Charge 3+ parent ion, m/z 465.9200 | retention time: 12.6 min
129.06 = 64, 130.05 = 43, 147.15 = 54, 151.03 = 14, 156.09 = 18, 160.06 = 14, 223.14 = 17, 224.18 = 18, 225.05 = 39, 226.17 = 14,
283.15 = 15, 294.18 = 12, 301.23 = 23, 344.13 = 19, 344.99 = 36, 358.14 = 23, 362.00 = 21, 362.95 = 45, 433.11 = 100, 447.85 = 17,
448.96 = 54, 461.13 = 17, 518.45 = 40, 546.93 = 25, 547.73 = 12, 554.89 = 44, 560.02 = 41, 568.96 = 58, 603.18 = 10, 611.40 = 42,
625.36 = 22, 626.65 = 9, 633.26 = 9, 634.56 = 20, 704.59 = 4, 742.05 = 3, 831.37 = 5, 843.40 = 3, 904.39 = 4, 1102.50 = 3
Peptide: HRDRPTTGNTLK (99%)
Monoisotopic mass: 1394.7379 Da; Precursor mass error: +0.2 ppm; Matched intensity: 45%; Backbone bonds with an ion: 8 of 11; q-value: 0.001; Source protein: Calcium uptake protein 1, mitochondrial (MICU1, Q9BPX6); Residues: 260-271; Species: Homo sapiens; Precursor neutral mass: 1394.738 Da
Peak labels:
m/z 129.06: y1-H2O
m/z 147.15: y1
m/z 283.15: b4²⁺ or b7-H2O³⁺
m/z 294.18: b2
m/z 344.13: y3-NH3
m/z 433.11: b7²⁺
m/z 461.13: b8²⁺
m/z 518.45: b9²⁺
m/z 560.02: b10-H2O²⁺
m/z 568.96: b10²⁺
m/z 625.36: b11²⁺
m/z 633.26: y6
m/z 831.37: y8
m/z 904.39: b8-NH3
m/z 1102.50: y10

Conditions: organism=Homo sapiens. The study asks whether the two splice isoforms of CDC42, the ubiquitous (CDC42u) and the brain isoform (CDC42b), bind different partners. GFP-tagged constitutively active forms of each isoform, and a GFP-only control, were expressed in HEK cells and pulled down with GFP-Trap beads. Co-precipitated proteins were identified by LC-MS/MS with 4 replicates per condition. Sample conditions: strain: HEK; material: cell lysate; extract: GFP-Trap immunoprecipitation, on-bead trypsin/LysC digest; time: 2 days after transfection. Digested with trypsin. Acquisition: HCD on Orbitrap Fusion. Expect fragment mass errors of up to 0.5 m/z.